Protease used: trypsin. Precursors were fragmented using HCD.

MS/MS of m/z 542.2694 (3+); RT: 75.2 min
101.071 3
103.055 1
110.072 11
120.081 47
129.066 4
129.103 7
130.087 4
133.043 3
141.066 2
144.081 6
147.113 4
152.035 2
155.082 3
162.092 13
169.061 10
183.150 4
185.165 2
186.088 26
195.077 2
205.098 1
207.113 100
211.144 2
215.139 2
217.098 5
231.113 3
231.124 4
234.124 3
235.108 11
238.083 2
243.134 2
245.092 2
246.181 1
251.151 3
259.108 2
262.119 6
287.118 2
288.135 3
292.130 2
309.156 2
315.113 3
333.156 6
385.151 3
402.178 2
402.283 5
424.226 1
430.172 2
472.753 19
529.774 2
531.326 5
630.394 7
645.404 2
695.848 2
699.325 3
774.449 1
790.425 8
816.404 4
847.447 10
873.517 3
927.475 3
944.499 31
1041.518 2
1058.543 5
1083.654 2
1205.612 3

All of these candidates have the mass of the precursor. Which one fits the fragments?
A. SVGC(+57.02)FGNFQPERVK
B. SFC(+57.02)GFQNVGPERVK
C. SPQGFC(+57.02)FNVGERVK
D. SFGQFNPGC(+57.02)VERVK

Answer: D
Matched b and y ions stand at 4 for A, 6 for B, 4 for C and 16 for D.

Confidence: almost certain
Fragment annotation: imm Q (101.071), imm F (120.081), y1-H2O (129.103), y1-NH3 (130.087), imm C(cam) (133.043), y1 (147.113), int(PG) (155.082), int(GQ) (186.088), int(FG) (205.098), a2 (207.113), b2-H2O (217.098), int(FN-CO) (234.124), b2 (235.108), y2 (246.181), int(FN) (262.119), b3 (292.130), int(PGC(+57.02)) (315.113), int(FGQ) (333.156), b4-H2O (402.178), y3 (402.283), y7^2 (424.226), y8^2 (472.753), y9^2 (529.774), y4 (531.326), y5 (630.394), y12^2 (695.848), int(PGC(+57.02)VER) (699.325), y6 (790.425), y7 (847.447), y8-NH3 (927.475), y8 (944.499), y9-NH3 (1041.518), y9 (1058.543), y10 (1205.612)
Further peaks fit a co-eluting peptide: KHLEINPDHPIVETLRQK (4+), giving y5 (645.404), y6 (774.449), y7 (873.517), y9 (1083.654)